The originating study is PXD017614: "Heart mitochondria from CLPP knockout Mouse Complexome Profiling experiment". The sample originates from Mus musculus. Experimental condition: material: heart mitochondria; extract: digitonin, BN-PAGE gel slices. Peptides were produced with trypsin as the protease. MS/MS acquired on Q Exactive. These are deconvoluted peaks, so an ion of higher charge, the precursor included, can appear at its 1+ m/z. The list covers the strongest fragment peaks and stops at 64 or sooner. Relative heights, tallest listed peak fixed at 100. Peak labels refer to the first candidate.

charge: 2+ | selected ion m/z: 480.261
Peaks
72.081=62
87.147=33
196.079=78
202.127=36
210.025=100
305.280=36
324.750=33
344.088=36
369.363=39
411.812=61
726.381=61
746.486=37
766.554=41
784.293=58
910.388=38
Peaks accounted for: none
Peptide matches: no confident match
Observed mass: 958.507 Da